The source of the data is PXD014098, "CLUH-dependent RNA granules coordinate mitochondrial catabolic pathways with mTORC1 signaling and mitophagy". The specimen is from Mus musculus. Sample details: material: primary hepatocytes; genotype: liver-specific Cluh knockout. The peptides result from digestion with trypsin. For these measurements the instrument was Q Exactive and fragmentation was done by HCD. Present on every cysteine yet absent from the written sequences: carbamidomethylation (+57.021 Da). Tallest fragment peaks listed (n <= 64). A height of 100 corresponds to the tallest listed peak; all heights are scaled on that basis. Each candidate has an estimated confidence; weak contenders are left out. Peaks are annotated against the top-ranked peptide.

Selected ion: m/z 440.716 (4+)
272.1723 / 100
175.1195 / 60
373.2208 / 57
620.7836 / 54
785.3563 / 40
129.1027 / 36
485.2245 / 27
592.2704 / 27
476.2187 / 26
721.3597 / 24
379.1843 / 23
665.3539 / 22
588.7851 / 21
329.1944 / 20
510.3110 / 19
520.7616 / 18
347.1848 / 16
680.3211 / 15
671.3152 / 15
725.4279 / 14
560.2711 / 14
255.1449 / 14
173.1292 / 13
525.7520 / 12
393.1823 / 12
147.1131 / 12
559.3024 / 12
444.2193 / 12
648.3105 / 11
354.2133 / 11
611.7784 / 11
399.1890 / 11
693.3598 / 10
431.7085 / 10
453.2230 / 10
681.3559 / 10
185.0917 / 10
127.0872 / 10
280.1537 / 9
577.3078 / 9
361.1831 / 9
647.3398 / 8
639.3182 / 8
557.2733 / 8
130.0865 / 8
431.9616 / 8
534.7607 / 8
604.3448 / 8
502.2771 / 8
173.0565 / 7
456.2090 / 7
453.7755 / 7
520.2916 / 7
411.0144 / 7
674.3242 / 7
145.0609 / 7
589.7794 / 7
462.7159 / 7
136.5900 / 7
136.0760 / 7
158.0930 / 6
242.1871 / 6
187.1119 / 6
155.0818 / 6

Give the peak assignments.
{"y1": 175.1195, "y2": 272.1723, "y2²⁺": 136.5900, "y3": 373.2208, "y3²⁺": 187.1119, "y4": 520.2916, "y5": 577.3078, "b6": 785.3563, "b6²⁺": 393.1823, "b8²⁺": 485.2245, "b9²⁺": 534.7607, "b10²⁺": 592.2704, "b11²⁺": 620.7836, "y1-NH3": 158.0930, "y2-NH3": 255.1449, "y4-H2O": 502.2771, "y5-H2O": 559.3024, "y5-H2O²⁺": 280.1537, "y6-H2O": 674.3242, "b6-CH4SO": 721.3597, "b8-H2O²⁺": 476.2187, "b9-H2O²⁺": 525.7520, "b11-H2O²⁺": 611.7784, "internal DG-CO": 145.0609, "internal DG": 173.0565, "internal PS": 185.0917, "internal PSVD": 399.1890, "internal PSVDG": 456.2090}

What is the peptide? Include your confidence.
* ALRM(+15.99)CHPSVDGFTPR	secure, 99%

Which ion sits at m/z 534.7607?
The signal at m/z 534.7607 corresponds to b9²⁺, namely the first 9 residues (ALRMCHPSV), charge 2+.

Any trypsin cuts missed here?
1 missed: after R3.

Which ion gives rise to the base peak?
At m/z 272.1723: y2, corresponding to the last 2 residues (PR), charge 1+.

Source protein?
Carbamoyl-phosphate synthase [ammonia], mitochondrial (Cps1, Q8C196), residues 812 to 826.